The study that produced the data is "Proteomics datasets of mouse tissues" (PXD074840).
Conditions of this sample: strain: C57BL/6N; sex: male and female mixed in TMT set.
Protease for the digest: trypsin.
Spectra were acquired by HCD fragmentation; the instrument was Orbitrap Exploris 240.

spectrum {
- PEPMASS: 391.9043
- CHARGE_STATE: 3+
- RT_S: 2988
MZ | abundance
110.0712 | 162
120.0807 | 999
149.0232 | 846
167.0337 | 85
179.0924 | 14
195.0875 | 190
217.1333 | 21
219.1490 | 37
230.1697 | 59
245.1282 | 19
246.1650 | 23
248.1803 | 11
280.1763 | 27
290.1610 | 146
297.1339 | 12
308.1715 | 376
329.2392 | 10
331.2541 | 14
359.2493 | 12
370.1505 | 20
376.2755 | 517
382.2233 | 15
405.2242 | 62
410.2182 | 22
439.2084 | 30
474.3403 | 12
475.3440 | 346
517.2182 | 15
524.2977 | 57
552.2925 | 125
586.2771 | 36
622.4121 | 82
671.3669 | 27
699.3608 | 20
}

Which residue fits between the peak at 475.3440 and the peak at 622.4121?
Peak-to-peak difference 147.0681; matches phenylalanine (F), residue mass 147.0684.

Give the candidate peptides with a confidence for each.
- HGIPFFVK[+229.1629], 99%

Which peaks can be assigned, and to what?
y1: 376.2755
y2: 475.3440
y3: 622.4121
b2: 195.0875
b3: 308.1715
b4: 405.2242
b5: 552.2925
b6: 699.3608
y1-17: 359.2493
b3-18: 290.1610
a3: 280.1763
a5: 524.2977
a6: 671.3669
int PF-28: 217.1333
int PF: 245.1282
imm H: 110.0712
imm F: 120.0807
tag ion: 230.1697

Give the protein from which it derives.
Murinoglobulin-1 (Mug1, P28665), residues 351 to 358 (other genes whose proteins hold it: 2).

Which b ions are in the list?
b2, b3, b4, b5 and b6.

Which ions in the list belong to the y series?
y1, y2 and y3.

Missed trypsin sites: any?
None.